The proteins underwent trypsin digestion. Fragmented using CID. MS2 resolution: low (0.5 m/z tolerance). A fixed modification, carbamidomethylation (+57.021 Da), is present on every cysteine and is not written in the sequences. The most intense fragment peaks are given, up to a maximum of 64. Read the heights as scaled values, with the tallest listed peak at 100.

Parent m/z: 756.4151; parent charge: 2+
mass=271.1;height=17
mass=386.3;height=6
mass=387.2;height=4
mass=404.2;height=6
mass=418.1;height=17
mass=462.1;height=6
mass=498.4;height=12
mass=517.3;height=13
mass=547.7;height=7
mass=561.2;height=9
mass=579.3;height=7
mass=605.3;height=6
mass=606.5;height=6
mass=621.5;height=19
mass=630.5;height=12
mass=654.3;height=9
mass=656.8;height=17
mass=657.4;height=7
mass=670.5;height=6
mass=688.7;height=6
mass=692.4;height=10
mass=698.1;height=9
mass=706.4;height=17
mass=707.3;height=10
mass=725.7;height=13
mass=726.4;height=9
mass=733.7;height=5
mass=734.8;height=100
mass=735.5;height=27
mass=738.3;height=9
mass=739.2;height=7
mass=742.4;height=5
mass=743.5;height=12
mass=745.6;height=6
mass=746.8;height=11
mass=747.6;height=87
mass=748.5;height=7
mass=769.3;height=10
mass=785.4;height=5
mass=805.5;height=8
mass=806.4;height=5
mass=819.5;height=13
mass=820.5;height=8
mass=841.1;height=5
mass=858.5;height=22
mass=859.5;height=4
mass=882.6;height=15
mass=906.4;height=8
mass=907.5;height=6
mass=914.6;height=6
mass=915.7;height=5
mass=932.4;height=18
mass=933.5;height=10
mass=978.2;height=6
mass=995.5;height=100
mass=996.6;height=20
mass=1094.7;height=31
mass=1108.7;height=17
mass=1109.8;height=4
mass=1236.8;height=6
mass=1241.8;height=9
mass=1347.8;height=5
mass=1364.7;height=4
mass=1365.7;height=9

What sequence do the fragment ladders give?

A precursor at m/z 756.4151 with charge 2+ means a neutral mass of 1510.816 Da.

The y series goes from the C-terminus, and its starting value is water plus a proton (19.018):
y ion 404.2: +385.2 = an unresolved gap
y ion 630.5: +226.3 = a gap that may be E + P, or L/I + L/I (this step gives no order)
y ion 743.5: +113.0 = L/I
y ion 858.5: +115.0 = D
y ion 995.5: +137.0 = H
y ion 1094.7: +99.2 = V
y ion 1241.8: +147.1 = F
From the last y ion to the whole peptide (MH+): 270.0 = a gap that may be N + R (this step gives no order)

The b series is read from the N-terminus and starts from a proton (1.007):
b ion 271.1: +270.1 = a gap that may be N + R (this step gives no order)
b ion 418.1: +147.0 = F
b ion 654.3: +236.2 = a gap that may be H + V (this step gives no order)
b ion 769.3: +115.0 = D
b ion 882.6: +113.3 = L/I
b ion 1108.7: +226.1 = a gap that may be E + P, or L/I + L/I (this step gives no order)
b ion 1236.8: +128.1 = K/Q
b ion 1365.7: +128.9 = E
Step from the final b ion to the whole peptide (MH+ - H2O): 128.1 = K/Q

What the steps support is [270.1]FVHDL[226.1](K/Q)E(K/Q); they leave the rest open. I and L are not distinguished.

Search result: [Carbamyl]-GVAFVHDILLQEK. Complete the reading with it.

[Carbamyl]-GVA accounts for the 270.1 gap (calc. 270.133).
LL accounts for the 226.1 gap (calc. 226.168).
Whole peptide: calculated 1510.814 Da, measured 1510.816.

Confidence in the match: 0.90
What each peak is:
b3	271.1
y3-18	386.3
y3	404.2
b4	418.1
y8^2+ or b9^2+	498.4
y4 or b5	517.3
y9^2+	547.7
y10^2+	621.5
y5	630.5
b6	654.3
y12^2+	706.4
y6-17	726.4
y6	743.5
parent-18^2+	747.6
b7	769.3
y7	858.5
y7 M+1	859.5
b8	882.6
y8	995.5
y8 M+1	996.6
y9	1094.7
b10	1108.7
b10 M+1	1109.8
b11	1236.8
y10	1241.8
b12-18	1347.8
b12	1365.7